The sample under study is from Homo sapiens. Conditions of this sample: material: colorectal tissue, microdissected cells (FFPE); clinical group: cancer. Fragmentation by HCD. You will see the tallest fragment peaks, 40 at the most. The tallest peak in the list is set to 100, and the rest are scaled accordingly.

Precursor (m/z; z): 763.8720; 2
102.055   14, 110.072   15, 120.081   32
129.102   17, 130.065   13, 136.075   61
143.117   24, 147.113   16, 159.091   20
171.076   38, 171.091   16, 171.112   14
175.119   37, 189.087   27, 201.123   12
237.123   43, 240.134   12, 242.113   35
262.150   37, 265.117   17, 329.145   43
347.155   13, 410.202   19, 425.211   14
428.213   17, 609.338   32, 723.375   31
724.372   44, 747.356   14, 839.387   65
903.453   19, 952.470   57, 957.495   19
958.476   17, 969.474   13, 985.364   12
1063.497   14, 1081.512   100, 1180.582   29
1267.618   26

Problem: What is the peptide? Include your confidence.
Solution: STASVEIDDALYSR, 99%

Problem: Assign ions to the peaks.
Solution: 102.055 is immonium E, 136.075 is immonium Y, 171.076 is b2-H2O, 175.119 is y1, 189.087 is b2, 242.113 is b3-H2O, 262.150 is y2, 329.145 is b4-H2O, 347.155 is b4, 425.211 is y3, 428.213 is b5-H2O, 609.338 is y5, 839.387 is y7, 952.470 is y8, 1063.497 is y9-H2O, 1081.512 is y9, 1180.582 is y10, 1267.618 is y11